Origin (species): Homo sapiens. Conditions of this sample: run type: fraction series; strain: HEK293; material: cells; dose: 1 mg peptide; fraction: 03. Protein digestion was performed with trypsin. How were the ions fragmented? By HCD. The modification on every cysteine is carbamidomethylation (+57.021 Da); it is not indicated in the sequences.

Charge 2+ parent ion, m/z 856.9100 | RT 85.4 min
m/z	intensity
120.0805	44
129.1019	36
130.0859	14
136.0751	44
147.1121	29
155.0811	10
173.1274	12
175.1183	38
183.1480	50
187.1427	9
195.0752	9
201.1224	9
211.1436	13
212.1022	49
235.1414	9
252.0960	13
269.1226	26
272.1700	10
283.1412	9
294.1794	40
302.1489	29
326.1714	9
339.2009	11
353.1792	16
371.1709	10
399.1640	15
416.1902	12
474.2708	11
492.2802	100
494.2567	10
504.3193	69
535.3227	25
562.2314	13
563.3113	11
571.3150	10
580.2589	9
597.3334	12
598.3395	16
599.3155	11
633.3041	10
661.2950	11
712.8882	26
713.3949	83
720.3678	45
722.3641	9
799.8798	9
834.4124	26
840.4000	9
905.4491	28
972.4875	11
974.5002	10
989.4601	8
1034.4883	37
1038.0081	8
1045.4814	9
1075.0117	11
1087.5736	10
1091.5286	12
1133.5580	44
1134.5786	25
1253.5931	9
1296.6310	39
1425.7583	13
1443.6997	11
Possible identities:
1) NPGFYVEANPMPTFK via the M+1 peak, probability 90%
PTMs: none
Elemental formula: C80H114N18O22S
Calculated monoisotopic mass: 1710.8076 Da
Bonds covered: 11 of 14
Observed mass: 1711.805 Da (M+1 peak)
Residues the ladder does not order: N1-P2, P10-M11, P12-T13
Assignments: 120.0805 immonium F, 129.1019 y1-H2O, 130.0859 y1-NH3, 136.0751 immonium Y, 147.1121 y1, 155.0811 internal-PG, 195.0752 b2-NH3, 212.1022 b2, 252.0960 b3-NH3, 269.1226 b3, 294.1794 y2, 302.1489 internal-PGF, 399.1640 b4-NH3, 416.1902 b4, 474.2708 y4-H2O, 492.2802 y4, 562.2314 b5-NH3, 661.2950 b6-NH3, 720.3678 y6, 834.4124 y7, 905.4491 y8, 1034.4883 y9, 1133.5580 y10, 1296.6310 y11, 1443.6997 y12